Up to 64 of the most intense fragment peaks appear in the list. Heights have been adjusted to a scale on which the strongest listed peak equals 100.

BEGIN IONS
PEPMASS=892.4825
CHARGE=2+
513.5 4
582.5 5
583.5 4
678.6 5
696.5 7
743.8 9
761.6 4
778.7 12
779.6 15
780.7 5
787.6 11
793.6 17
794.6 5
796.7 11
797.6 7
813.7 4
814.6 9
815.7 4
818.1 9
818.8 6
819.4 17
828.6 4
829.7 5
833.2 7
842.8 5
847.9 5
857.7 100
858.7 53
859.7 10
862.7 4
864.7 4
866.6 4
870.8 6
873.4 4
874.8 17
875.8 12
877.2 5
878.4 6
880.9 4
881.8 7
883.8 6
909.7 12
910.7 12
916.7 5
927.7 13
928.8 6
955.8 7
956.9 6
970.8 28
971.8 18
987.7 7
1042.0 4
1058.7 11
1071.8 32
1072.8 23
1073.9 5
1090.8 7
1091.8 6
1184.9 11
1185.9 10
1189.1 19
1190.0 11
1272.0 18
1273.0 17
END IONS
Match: VDNALSLTLPLDAATNR
Assignment confidence: very likely, 90%
Chemical formula: C76H130N22O27; Theoretical neutral mass: 1782.9476 Da; Backbone bonds with an ion: 5 of 16; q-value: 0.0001; Observed mass: 1782.950 Da
Fragment assignments: y8 857.7, y9 970.8, y10 1071.8, y11 1184.9, y12 1272.0, b5 513.5, b8 814.6, b9 927.7, b6-H2O 582.5, b7-NH3 696.5, b8-H2O 796.7, b9-H2O 909.7, p-H2O++ 883.8, b8 M+1 815.7, y8 M+1 858.7, b9 M+1 928.8, y9 M+1 971.8, y10 M+1 1072.8, y12 M+1 1273.0

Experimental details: Taxonomy: Selaginella moellendorffii. The proteins had been digested by trypsin. Measured on Orbitrap Fusion Lumos. MS2 resolution: low (0.5 m/z tolerance).